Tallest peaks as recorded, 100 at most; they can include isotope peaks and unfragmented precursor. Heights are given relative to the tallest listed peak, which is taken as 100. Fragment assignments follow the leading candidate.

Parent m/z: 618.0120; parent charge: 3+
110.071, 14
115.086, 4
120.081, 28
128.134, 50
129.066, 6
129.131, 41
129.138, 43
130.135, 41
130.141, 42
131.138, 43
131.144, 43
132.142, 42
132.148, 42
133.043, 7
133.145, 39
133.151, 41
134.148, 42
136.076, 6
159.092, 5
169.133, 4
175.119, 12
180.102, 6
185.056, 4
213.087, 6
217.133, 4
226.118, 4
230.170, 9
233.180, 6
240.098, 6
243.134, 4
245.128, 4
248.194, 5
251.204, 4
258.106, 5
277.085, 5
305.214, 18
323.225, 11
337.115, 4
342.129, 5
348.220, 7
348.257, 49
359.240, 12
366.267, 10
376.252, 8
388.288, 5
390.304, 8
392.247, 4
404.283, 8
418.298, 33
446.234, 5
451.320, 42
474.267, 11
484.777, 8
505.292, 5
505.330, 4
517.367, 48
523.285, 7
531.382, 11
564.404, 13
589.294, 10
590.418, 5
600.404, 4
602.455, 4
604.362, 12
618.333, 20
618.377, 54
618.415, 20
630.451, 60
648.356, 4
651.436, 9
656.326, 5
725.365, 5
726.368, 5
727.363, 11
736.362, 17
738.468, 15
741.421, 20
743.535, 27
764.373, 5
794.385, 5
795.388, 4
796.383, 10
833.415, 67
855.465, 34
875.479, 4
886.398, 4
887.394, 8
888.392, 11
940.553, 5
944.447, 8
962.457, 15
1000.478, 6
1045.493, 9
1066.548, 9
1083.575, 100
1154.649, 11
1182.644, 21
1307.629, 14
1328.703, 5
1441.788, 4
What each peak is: 175.119 = y1 | 359.240 = y3 | 474.267 = y4 | 589.294 = y5 | 736.362 = y6 | 833.415 = y7 | 962.457 = y8 | 418.298 = b1 | 517.367 = b2 | 630.451 = b3 | 743.535 = b4 | 944.447 = y8-H2O | 1045.493 = y9-CH4SO | 390.304 = a1 | 602.455 = a3 | 120.081 = F immonium | 305.214 = whole tag | 128.134 = reporter | 129.131 = reporter | 129.138 = reporter | 130.135 = reporter | 130.141 = reporter | 131.138 = reporter | 131.144 = reporter | 132.142 = reporter | 132.148 = reporter | 133.145 = reporter | 133.151 = reporter | 134.148 = reporter
ID: (+304.21)-LVILM(+15.99)EPFDDALR
How sure: almost certain
Calculated mass: 1851.0137 Da | Error: +0.3 ppm | Explained intensity: 54% | Bond coverage: 11 of 12 | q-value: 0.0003 | Organism: Rattus norvegicus | Residues the ladder does not order: A11-L12

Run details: The analysed material came from Rattus norvegicus. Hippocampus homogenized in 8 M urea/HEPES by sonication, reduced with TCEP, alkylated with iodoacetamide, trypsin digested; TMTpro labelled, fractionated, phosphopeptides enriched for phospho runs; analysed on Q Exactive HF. Experimental condition: material: hippocampus; time: aged (70 weeks old at start); tmt mix: ethanol gavage and water gavage rats; fraction: 17. Digestion of the proteins employed trypsin. The instrument in this experiment was Q Exactive HF.